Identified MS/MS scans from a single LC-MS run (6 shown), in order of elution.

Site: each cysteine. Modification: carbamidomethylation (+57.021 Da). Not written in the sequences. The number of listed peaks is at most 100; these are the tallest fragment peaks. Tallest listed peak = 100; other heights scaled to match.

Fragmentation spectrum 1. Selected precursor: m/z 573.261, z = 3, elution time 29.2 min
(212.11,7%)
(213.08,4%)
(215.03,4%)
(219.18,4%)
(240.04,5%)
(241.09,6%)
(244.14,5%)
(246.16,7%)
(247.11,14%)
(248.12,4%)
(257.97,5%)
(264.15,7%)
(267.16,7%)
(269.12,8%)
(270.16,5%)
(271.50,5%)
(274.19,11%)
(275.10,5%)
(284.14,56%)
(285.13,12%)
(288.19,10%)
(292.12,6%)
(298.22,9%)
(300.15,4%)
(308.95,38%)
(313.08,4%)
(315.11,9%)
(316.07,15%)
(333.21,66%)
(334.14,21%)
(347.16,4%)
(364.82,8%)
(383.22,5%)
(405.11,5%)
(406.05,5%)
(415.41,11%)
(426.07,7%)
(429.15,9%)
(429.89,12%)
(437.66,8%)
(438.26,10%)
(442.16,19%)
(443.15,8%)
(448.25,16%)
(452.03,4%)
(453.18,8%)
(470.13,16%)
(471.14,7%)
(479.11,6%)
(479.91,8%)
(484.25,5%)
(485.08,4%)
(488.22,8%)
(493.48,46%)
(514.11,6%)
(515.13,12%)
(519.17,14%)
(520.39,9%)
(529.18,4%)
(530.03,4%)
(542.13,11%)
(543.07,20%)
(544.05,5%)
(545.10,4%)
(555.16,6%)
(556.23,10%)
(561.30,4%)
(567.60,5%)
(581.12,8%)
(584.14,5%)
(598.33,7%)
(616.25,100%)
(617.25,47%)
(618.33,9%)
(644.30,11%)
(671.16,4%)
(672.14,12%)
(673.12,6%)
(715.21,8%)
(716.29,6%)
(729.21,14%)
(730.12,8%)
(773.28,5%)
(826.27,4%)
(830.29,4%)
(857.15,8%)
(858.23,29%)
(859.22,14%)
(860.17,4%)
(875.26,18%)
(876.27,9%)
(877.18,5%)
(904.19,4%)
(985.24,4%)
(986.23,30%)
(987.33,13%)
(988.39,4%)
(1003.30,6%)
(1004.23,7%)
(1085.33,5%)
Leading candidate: QYMHEGEQVPADWK - 0.99
Explained intensity: 38%; Bonds covered: 8 of 13; Measured neutral mass: 1716.761 Da
Peak assignments:
- 616.25: y5
- 333.21: y2
- 617.25: y5 iso1
- 308.95: y5++
- 875.26: b7
- 448.25: y3
- 316.07: y2-NH3
- 729.21: b6-NH3
- 519.17: y4
- 515.13: y9++
- 542.13: b4-H2O
- 438.26: b7++
- 429.15: b7-H2O++
- 876.27: b7 iso1
- 315.11: y2-H2O
- 730.12: b6-NH3 iso1
- 264.15: a2
- 292.12: b2
- 1003.30: b8
- 406.05: b3-NH3
- 405.11: b3-H2O

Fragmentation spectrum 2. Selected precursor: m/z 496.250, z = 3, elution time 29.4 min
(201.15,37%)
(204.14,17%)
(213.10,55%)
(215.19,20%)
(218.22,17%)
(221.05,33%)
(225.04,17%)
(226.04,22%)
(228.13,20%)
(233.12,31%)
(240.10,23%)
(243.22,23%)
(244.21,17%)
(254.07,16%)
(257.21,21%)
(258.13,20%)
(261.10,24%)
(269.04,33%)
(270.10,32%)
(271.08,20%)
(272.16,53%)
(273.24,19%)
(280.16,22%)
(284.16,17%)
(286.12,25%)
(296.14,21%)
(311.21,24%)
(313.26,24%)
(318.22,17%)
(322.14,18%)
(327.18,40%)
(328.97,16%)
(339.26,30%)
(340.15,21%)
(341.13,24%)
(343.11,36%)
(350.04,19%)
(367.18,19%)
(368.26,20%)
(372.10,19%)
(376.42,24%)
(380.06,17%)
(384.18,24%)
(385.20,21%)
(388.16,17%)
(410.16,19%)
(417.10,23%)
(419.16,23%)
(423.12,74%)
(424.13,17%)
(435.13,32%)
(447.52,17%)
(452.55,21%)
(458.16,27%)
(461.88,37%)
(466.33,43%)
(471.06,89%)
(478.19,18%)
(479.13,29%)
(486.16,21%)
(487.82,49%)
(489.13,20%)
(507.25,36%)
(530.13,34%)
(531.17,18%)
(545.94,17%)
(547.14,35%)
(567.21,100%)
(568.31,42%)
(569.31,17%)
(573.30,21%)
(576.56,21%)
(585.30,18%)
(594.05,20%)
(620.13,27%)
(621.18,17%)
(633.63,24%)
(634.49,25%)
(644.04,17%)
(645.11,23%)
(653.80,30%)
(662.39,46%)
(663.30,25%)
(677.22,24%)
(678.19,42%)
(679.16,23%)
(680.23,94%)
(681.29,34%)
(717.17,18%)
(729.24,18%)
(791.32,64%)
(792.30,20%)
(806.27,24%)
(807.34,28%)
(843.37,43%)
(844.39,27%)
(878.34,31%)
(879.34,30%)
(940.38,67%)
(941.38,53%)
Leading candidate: YGPDNPYLTYKR - 0.99
Explained intensity: 27%; Bonds covered: 8 of 11; Measured neutral mass: 1485.728 Da
Peak assignments:
- 567.21: y4
- 680.23: y5
- 471.06: y7++
- 423.12: y10+++
- 940.38: y7
- 662.39: y11++
- 466.33: y3
- 843.37: y6
- 568.31: y4 iso1
- 547.14: b5
- 681.29: y5 iso1
- 221.05: b2
- 844.39: y6 iso1
- 286.12: y2-NH3
- 585.30: y9++

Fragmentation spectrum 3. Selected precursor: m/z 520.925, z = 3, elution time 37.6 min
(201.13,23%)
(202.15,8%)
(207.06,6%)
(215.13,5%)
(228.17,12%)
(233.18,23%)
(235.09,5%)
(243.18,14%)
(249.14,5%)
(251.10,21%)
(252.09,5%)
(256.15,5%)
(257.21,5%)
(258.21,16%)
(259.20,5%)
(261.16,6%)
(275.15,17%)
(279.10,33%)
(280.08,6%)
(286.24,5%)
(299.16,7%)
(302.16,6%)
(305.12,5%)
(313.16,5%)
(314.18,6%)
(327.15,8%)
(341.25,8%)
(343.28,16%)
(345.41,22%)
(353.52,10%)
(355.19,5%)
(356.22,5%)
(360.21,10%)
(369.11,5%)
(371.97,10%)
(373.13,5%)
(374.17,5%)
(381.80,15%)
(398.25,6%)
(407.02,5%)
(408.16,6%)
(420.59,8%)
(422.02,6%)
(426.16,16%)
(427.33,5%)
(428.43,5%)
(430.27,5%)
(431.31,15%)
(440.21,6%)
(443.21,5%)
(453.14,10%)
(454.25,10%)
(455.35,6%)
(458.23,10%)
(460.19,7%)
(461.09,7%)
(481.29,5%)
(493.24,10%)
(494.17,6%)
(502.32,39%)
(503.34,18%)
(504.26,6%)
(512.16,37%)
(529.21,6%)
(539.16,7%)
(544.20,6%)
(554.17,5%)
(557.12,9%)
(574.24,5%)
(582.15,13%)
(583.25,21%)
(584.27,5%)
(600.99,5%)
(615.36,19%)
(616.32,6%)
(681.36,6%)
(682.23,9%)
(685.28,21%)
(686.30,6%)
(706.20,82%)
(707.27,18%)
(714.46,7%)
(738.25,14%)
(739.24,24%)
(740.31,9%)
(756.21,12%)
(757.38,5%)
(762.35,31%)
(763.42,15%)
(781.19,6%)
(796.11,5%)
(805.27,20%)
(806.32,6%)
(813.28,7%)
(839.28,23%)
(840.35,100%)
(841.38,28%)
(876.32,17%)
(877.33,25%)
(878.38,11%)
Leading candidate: LAESGVQAVWCNAR - 0.99
Explained intensity: 28%; Bonds covered: 7 of 13; Measured neutral mass: 1559.753 Da
Peak assignments:
- 706.20: y5
- 502.32: y8++ or y4-H2O
- 512.16: b10-H2O++
- 279.10: b6++
- 685.28: b7
- 805.27: y6
- 707.27: y5 iso1
- 876.32: y7
- 343.28: b7++
- 756.21: b8
- 360.21: y3
- 458.23: b5
- 557.12: b6
- 806.32: y6 iso1
- 686.30: b7 iso1
- 314.18: b3
- 757.38: b8 iso1

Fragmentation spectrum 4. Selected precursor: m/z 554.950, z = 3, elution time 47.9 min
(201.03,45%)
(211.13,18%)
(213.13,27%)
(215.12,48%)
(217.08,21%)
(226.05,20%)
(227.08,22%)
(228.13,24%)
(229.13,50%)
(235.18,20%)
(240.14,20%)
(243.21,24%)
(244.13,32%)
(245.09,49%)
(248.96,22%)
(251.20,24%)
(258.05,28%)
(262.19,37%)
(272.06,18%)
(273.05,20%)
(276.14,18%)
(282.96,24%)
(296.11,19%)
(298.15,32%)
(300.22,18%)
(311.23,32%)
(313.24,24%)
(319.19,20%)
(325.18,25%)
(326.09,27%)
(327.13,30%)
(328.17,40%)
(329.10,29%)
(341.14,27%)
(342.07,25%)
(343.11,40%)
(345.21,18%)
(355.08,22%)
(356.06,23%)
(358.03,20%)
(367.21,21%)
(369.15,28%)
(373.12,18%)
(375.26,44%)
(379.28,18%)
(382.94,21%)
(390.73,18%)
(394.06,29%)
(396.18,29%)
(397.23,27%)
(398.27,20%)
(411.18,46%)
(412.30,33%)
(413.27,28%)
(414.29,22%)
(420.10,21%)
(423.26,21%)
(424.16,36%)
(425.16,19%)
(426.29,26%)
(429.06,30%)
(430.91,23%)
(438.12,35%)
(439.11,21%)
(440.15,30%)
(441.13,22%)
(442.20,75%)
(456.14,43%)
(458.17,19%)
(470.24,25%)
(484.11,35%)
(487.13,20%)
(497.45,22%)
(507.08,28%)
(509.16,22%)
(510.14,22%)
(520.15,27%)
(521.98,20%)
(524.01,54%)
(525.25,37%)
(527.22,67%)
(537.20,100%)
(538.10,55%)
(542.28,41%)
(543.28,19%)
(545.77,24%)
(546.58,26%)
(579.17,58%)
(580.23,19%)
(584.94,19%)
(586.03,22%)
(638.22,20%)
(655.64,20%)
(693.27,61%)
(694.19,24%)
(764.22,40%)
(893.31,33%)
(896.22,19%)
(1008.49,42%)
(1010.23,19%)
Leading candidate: QAQTLLDEANGFIDK - 0.99
Explained intensity: 16%; Bonds covered: 9 of 14; Measured neutral mass: 1661.828 Da
Peak assignments:
- 693.27: y6
- 579.17: y5
- 411.18: b4-H2O
- 375.26: y3
- 1008.49: y9
- 542.28: b5
- 328.17: b3
- 262.19: y2
- 893.31: y8
- 694.19: y6 iso1
- 382.94: y7++
- 543.28: b5 iso1
- 580.23: y5 iso1

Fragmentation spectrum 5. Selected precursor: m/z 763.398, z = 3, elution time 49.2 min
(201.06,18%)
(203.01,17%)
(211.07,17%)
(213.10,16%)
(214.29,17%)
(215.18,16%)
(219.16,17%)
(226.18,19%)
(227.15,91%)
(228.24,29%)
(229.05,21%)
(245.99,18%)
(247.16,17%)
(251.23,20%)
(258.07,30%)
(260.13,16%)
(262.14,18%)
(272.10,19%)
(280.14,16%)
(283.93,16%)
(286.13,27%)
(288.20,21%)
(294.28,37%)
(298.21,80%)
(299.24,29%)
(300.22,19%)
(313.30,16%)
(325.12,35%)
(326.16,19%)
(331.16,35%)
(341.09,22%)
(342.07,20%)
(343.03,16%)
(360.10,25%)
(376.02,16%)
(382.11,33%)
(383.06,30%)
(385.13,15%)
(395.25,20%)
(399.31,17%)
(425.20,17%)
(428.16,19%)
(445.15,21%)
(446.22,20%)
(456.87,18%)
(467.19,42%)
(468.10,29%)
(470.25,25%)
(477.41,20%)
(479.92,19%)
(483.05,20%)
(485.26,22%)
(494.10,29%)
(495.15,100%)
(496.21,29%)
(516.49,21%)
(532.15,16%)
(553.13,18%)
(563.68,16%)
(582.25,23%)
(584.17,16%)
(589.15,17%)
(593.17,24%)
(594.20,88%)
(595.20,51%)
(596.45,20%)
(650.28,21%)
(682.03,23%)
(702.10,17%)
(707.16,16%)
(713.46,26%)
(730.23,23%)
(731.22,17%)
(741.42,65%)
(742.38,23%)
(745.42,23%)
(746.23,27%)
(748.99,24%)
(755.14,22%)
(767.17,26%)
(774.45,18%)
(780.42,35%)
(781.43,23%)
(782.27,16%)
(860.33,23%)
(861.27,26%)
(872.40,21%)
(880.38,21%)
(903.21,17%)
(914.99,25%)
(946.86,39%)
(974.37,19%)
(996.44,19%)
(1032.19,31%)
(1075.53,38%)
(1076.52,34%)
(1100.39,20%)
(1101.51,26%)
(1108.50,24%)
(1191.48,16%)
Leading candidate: ILAVTACPTGIAHTFM[Oxidation]AADALK - 0.90
Explained intensity: 15%; Bonds covered: 8 of 21; Measured neutral mass: 2287.172 Da
Peak assignments:
- 227.15: b2
- 298.21: b3
- 946.86: y18++
- 780.42: y15++
- 331.16: y3
- 860.33: y16++
- 596.45: y11++
- 260.13: y2
- 1191.48: y11
- 280.14: b3-H2O

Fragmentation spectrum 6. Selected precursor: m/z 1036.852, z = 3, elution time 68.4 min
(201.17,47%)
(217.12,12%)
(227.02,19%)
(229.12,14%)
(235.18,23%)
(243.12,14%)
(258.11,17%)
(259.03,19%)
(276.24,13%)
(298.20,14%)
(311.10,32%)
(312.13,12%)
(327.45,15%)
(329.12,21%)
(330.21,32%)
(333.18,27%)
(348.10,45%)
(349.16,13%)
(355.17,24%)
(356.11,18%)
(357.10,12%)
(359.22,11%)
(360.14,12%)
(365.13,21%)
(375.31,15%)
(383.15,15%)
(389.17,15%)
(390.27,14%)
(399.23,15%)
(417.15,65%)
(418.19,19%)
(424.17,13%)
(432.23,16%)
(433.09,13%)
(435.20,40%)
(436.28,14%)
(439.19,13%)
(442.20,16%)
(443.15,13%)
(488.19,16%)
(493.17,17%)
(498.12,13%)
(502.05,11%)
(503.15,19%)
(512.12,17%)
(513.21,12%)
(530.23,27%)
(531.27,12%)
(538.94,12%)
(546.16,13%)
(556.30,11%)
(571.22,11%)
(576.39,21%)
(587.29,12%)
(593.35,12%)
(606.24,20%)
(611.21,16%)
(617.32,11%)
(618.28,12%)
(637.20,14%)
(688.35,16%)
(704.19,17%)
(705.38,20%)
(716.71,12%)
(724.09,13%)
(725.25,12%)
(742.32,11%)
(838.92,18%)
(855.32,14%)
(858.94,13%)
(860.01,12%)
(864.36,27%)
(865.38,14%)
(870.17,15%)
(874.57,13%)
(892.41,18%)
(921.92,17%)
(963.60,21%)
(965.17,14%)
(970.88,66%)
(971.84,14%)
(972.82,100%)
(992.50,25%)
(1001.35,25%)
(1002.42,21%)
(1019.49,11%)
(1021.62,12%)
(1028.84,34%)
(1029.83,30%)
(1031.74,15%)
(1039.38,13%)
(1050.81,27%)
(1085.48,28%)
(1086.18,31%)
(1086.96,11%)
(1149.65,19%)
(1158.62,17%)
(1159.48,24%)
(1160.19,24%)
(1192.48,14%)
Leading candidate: SIFSIMNFLLPERDILSMHCSANVGEK - 0.99
Explained intensity: 26%; Bonds covered: 12 of 26; Measured neutral mass: 3107.534 Da
Peak assignments:
- 417.15: b4-H2O
- 201.17: b2
- 348.10: b3
- 435.20: b4
- 1028.84: y18++
- 330.21: b3-H2O
- 530.23: b5-H2O
- 864.36: y8
- 333.18: y3
- 1001.35: y9
- 418.19: b4-H2O iso1
- 1158.62: y20++
- 258.11: y2-H2O
- 432.23: y4
- 865.38: y8 iso1
- 436.28: b4 iso1
- 276.24: y2
- 858.94: y15++
- 531.27: b5-H2O iso1
- 617.32: y6

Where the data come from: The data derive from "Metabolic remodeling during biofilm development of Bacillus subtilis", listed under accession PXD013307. organism=Bacillus subtilis subsp. subtilis NCIB 3610 = ATCC 6051 = DSM 10. Conditions of this sample: strain: NCIB 3610; material: pellicle biofilm cells; time: 32 h. The proteins were cleaved with trypsin. Method used for fragmentation: HCD. Low-resolution MS/MS; allow 0.5 m/z on fragment masses.